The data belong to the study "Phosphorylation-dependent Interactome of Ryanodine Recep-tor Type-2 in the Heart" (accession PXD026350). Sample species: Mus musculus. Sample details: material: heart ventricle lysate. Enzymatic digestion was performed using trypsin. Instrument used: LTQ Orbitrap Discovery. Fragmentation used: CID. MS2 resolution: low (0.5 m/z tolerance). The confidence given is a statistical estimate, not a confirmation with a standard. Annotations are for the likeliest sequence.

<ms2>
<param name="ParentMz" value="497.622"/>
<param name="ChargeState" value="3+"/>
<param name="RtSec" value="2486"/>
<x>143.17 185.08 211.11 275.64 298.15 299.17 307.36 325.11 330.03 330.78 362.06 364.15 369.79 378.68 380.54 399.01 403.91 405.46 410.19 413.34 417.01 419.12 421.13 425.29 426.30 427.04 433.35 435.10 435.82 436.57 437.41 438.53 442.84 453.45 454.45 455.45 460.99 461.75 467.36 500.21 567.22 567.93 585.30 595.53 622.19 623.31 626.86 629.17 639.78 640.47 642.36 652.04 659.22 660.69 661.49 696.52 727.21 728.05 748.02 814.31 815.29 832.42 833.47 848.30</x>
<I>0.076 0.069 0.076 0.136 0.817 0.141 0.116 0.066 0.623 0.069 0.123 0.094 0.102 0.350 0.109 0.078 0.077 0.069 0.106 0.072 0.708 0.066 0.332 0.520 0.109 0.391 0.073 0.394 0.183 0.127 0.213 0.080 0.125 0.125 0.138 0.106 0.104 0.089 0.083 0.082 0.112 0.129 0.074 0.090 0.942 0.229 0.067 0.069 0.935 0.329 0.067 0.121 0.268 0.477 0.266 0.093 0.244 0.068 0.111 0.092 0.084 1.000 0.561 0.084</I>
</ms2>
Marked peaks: 143.17 [a1], 330.03 [b5 2+], 369.79 [b6-H2O 2+], 378.68 [b6 2+], 413.34 [b3], 417.01 [y8 2+], 435.10 [b7 2+], 622.19 [y6], 623.31 [y6 isotope], 642.36 [b5-NH3], 659.22 [b5], 660.69 [y12 2+], 832.42 [y8], 833.47 [y8 isotope]
Peptide: [+57.0215]-IKNVM[+15.9949]PLSAGLFK
P(correct): 0.80
Precursor neutral mass: 1489.844 Da